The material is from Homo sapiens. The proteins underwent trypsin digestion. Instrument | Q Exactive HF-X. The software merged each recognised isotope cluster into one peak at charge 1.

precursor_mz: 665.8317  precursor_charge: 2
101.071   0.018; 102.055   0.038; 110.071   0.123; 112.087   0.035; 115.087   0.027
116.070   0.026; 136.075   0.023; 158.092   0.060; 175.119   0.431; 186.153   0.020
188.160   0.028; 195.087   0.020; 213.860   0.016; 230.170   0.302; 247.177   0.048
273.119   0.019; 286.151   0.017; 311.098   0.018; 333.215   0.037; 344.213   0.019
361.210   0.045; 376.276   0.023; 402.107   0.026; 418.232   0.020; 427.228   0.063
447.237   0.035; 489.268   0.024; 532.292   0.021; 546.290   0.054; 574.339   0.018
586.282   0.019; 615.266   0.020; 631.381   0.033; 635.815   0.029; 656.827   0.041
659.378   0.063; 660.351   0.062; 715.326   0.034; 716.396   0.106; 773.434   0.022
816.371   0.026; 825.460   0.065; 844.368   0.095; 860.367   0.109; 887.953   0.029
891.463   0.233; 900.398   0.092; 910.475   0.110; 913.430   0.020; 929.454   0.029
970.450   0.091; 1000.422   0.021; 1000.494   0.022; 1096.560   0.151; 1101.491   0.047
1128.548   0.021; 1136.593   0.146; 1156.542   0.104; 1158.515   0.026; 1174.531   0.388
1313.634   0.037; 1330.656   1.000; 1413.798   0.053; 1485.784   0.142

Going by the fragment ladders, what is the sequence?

The precursor appears at m/z 665.8317 with charge 2+; its neutral mass is 1329.649 Da.

The y series goes from the C-terminus, and its starting value is water plus a proton (19.018):
y1 175.119: +156.101 = R
y? 615.266: +440.147 = a gap, left open
y? 913.430: +298.164 = a gap, left open
y? 970.450: +57.020 = G
Last y ion to whole peptide (MH+): 360.21 = M with the terminal +229.16

b ladder as read from the N-terminus, with a proton (1.007) as the base:
b1 361.210: +360.203 = M with the terminal +229.16
b2 418.232: +57.022 = G
b3 489.268: +71.036 = A
b4 546.290: +57.022 = G
b5 659.378: +113.088 = L/I
b6 716.396: +57.018 = G
b8 910.475: +194.079 = possibly G + H
b10 1156.542: +246.067 = possibly D + M
From the end of the b ladder to the whole peptide (MH+, less water): 156.10 = R

The steps fix (+229.16)-MGAGLG<194.079><246.067>R, where a mass stands for residues that they leave open. Leu and Ile weigh the same, so both are written L.

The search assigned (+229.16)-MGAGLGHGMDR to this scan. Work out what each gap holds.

HG weighs 194.080, for the gap of 194.079.
MD weighs 246.067, for the gap of 246.067.
The peptide's calculated mass is 1329.648 Da.

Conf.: confident, 99%
Fragment ions:
precursor 1330.656
y1 175.119
intact tag 230.170
immonium H 110.071
b8 910.475
b6 716.396
b10 1156.542
y10 970.450
b7++ 427.228
b5 659.378
y1-NH3 158.092
b4 546.290
b1 361.210
precursor-H2O++ 656.827
a1 333.215
immonium R-NH3 112.087
a5 631.381
b3 489.268
a10 1128.548
y5 615.266
y9 913.430
b2 418.232
y2-NH3 273.119